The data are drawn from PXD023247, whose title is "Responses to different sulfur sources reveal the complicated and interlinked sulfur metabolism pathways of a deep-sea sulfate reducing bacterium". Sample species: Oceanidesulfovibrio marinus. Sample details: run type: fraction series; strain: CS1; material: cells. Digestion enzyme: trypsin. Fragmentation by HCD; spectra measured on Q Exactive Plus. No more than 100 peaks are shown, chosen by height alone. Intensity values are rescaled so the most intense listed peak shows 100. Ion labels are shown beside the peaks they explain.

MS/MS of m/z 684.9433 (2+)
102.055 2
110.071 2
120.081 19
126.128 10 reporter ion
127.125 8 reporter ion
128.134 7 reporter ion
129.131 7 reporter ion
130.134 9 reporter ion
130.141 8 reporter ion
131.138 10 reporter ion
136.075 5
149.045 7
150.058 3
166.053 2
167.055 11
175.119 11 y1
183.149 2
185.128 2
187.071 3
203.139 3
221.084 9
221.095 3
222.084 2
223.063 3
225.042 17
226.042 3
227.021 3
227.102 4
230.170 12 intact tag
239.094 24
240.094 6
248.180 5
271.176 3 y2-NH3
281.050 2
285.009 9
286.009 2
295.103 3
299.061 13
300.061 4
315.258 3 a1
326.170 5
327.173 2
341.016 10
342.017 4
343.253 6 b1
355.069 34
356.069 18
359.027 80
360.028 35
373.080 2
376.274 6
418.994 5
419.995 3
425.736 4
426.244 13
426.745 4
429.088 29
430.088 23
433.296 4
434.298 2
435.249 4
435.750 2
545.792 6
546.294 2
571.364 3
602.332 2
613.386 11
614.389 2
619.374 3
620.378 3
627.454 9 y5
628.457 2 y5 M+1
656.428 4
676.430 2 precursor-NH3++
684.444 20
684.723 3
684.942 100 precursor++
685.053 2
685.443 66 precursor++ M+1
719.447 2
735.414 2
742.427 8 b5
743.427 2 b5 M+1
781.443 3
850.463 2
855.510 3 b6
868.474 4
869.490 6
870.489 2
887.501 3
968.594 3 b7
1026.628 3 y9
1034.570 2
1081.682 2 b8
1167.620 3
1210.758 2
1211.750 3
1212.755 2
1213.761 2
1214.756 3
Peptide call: [TMT6plex]-INGIDLLIIR
Chance of being right: 0.90
Other possibilities: none close
Mods: a TMT 6/10/11-plex tag on the N-terminus
Molecular formula: C60[13C]4H114N15[15N]O16
Monoisotopic mass: 1367.8703 Da
Precursor error: +1.3 ppm
Matched intensity: 34%
Cleavages seen: 6 of 9
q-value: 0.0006
Precursor neutral mass: 1367.872 Da
Stretches of unproven order: N2-D5